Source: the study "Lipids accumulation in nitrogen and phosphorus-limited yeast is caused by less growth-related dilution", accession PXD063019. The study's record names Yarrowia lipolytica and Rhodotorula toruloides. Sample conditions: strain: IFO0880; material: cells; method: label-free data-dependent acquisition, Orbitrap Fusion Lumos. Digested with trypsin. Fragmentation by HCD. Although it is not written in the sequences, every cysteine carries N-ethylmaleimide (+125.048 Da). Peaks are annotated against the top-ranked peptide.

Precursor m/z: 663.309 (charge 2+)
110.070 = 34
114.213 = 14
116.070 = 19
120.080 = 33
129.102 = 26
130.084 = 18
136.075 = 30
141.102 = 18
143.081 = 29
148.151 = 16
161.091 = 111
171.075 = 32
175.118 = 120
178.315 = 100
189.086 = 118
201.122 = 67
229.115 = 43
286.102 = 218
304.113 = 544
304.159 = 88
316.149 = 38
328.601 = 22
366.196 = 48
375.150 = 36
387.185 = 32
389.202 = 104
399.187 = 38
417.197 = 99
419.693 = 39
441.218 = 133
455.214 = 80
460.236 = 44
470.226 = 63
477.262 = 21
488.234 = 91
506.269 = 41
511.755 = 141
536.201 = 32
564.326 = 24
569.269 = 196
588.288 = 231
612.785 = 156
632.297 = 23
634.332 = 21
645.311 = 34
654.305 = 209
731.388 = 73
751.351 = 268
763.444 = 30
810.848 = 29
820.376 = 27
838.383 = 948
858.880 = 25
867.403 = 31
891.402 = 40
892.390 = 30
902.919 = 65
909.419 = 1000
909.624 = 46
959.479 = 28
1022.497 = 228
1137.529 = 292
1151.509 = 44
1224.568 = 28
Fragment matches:
y1 +R: 175.118
y2 +E: 304.159
y3 +H: 441.218
y4 +F: 588.288
y5 +Y: 751.351
y6 +S: 838.383
y6^2+: 419.693
y7 +A: 909.419
y7^2+: 455.214
y8 +L: 1022.497
y8^2+: 511.755
y9 +D: 1137.529
y9^2+: 569.269
y10 +S: 1224.568
y10^2+: 612.785
b2 +TS: 189.086
b3 +D: 304.113
b4 +L: 417.197
b5 +A: 488.234
b10: 1151.509
y6-18: 820.376
y7-18: 891.402
y7-17: 892.390
b2-18: 171.075
b3-18: 286.102
b4-18: 399.187
b5-18: 470.226
a2: 161.091
a4: 389.202
a5: 460.236
p-18^2+: 654.305
int(DL-28): 201.122
int(DL): 229.115
int(SDL): 316.149
int(SDLA): 387.185
imm. H: 110.070
imm. F: 120.080
imm. Y: 136.075
Putative peptide: TSDLASYFHER 0.99
Mods: none
Molecular formula: C58H84N16O20
Calculated mass: 1324.6048 Da
Matched intensity: 87%
Backbone bonds with an ion: 10 of 10
Precursor neutral mass: 1324.603 Da
Termini: one end was not made by the enzyme
Residues whose order the peaks leave open: none